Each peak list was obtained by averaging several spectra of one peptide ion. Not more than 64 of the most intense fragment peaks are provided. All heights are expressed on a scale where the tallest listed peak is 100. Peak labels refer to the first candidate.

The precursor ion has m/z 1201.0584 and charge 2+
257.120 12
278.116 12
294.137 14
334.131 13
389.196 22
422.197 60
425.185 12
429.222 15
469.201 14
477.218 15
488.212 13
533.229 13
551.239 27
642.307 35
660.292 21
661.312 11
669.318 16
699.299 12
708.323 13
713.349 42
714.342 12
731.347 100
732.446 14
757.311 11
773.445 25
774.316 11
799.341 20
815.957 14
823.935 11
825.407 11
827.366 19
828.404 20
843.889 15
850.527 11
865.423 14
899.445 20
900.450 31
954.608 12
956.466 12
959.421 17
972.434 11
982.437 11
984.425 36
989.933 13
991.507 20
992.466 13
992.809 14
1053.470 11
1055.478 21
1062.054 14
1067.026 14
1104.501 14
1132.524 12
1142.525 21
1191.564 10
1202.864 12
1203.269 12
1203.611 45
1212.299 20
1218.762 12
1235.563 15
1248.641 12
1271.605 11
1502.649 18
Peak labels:
731.347 → b8
422.197 → y4
713.349 → b8-H2O
984.425 → y9
642.307 → b7-H2O
551.239 → y5
389.196 → b4
660.292 → b7
1142.525 → b12
899.445 → b10
799.341 → y7
828.404 → b9
1502.649 → y13
294.137 → y2
533.229 → y5-H2O
334.131 → internal FEG
714.342 → b8-NH3
956.466 → b11
257.120 → internal GAQ
Match: TVTSN[Deamidated]GVAPAGWQFGQTFEGAQF
Probability correct: 99%
Other possibilities: none found
Explained intensity: 44%
Bond coverage: 12 of 22
Order taken from the database: T1-S4, N5-V7, Q13-F14, G15-Q16, T17-F18, G20-A21, Q22-F23

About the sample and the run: The sample material stems from Zea mays. Precursors were fragmented using CID.